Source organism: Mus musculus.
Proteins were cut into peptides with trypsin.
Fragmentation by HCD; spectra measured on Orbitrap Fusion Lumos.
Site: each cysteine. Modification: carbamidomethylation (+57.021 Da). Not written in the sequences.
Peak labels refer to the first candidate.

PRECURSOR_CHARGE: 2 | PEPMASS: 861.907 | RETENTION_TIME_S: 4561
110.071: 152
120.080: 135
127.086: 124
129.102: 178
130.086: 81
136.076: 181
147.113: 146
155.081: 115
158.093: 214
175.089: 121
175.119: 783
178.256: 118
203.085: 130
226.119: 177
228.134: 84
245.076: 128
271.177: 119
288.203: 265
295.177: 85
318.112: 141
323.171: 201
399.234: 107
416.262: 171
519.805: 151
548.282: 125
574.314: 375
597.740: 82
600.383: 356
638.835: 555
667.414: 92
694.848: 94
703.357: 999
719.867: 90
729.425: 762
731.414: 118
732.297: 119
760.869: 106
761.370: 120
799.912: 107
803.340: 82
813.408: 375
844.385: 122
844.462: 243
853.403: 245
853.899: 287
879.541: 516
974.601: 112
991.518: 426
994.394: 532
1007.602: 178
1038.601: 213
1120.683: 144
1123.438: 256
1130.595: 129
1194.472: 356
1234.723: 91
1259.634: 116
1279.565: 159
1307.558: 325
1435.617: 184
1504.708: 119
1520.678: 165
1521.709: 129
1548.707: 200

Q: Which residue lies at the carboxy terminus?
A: Arginine, i.e. R.

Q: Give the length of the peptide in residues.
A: Its length is 14 residues.

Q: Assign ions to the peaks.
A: y(1) +R (175.119); y(2) +L (288.203); y(3) +Q (416.262); y(5) +AI (600.383); y(6) +E (729.425); y(8) +FD (991.518); y(9) 2+ +R (574.314); y(10) 2+ +E (638.835); y(11) 2+ +E (703.357); y(12) 2+ +D (760.869); b(2) +AM (203.085); b(3) +D (318.112); b(6) +EER (732.297); b(8) +FD (994.394); b(9) +E (1123.438); b(10) +A (1194.472); b(10) 2+ (597.740); b(11) +I (1307.558); b(12) +Q (1435.617); b(13) +L (1548.707); y(1)-NH3 (158.093); y(2)-NH3 (271.177); y(3)-NH3 (399.234); y(9)-NH3 (1130.595); y(10)-NH3 (1259.634); y(11)-NH3 2+ (694.848); a(2) (175.089); a(11) (1279.565); p-NH3 2+ (853.403); DE internal (245.076); imm(F) (120.080); y(12) 2+ 13C (761.370); p-NH3 2+ 13C (853.899)

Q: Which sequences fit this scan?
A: AMDEERFDEAIQLR (0.99)